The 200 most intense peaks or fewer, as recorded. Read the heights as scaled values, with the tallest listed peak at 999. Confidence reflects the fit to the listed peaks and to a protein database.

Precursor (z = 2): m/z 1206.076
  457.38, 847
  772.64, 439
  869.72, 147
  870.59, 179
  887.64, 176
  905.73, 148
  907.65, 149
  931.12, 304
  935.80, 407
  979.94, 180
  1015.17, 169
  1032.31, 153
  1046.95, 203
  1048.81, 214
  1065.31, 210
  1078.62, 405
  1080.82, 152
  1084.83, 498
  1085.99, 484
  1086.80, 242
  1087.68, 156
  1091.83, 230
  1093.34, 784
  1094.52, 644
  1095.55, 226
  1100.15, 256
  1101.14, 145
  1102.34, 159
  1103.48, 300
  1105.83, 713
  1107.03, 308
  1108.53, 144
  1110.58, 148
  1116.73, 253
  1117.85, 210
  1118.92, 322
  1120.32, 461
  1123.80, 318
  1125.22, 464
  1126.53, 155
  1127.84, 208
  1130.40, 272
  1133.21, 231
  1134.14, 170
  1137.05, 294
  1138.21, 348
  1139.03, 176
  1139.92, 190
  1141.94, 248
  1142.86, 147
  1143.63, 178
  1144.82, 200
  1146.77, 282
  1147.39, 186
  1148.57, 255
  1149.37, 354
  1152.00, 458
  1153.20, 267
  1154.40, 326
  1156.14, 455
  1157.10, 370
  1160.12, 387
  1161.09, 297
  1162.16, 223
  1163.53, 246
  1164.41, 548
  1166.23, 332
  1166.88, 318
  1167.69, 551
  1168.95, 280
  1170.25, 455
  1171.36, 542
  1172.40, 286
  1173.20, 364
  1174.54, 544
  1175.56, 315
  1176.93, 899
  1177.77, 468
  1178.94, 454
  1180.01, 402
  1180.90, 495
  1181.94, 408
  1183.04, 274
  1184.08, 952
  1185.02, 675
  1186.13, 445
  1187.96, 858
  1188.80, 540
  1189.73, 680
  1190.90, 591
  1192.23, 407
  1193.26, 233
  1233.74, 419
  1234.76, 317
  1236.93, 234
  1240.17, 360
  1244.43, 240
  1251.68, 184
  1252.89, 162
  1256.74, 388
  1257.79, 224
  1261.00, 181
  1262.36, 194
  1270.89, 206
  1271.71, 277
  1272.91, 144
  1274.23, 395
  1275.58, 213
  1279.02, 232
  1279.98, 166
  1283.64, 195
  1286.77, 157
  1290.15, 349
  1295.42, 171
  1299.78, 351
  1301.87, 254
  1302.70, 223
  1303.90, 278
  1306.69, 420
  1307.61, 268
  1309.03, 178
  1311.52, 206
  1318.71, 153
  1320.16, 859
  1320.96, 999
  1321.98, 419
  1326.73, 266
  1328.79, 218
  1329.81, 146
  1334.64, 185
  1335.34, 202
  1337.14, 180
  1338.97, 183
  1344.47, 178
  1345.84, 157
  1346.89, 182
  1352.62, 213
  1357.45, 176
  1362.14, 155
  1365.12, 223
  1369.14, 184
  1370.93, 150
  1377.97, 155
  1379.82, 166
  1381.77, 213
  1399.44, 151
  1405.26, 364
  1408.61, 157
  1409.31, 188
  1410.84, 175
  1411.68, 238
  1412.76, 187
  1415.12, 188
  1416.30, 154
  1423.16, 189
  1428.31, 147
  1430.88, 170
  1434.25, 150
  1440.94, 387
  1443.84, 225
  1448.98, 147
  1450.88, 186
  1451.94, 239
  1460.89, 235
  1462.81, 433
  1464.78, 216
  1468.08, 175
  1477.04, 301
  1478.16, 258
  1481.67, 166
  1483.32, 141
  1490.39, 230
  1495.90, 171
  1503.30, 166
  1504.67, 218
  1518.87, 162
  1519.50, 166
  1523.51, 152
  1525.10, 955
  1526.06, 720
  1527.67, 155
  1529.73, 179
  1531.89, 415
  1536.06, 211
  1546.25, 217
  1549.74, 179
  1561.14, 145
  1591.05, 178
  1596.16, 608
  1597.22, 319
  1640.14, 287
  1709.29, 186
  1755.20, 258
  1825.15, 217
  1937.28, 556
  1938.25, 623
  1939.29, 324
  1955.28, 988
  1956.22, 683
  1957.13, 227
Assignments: 457.38 -> y4 | 772.64 -> y7 | 935.80 -> y8 | 1048.81 -> y9 | 1105.83 -> y10 | 1176.93 -> y11 | 1233.74 -> y12 | 1320.96 -> y13 | 1468.08 -> y14 | 1525.10 -> y15 | 1596.16 -> y16 | 1709.29 -> y17 | 887.64 -> b9 | 1091.83 -> b11 | 1306.69 -> b14 | 1477.04 -> b16 | 1640.14 -> b17 | 1955.28 -> b20 | 869.72 -> b9-H2O | 870.59 -> b9-NH3 | 1345.84 -> b15-H2O | 1346.89 -> b15-NH3 | 1177.77 -> y11 isotope | 1234.76 -> y12 isotope | 1307.61 -> b14 isotope | 1321.98 -> y13 isotope | 1478.16 -> b16 isotope | 1526.06 -> y15 isotope | 1597.22 -> y16 isotope | 1956.22 -> b20 isotope
Proposed sequence: SSANVEDLAGM[Oxidation]SGAGLYDSIPNVK, 90%
Modified residues: oxidation on M11 | Formula: C101H163N27O39S | Monoisotopic mass: 2410.1322 Da | Intensity explained: 22% | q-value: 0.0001 | Observed mass: 2410.137 Da

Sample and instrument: The sample derives from Selaginella moellendorffii. Experimental condition: run type: fraction series; material: green tissue; extract: native protein extract, size exclusion chromatography; fraction: SEC fraction 20. Digestion of the proteins employed trypsin. Instrument of acquisition: Orbitrap Fusion Lumos. The fragment scans are low resolution (about ±0.5 m/z).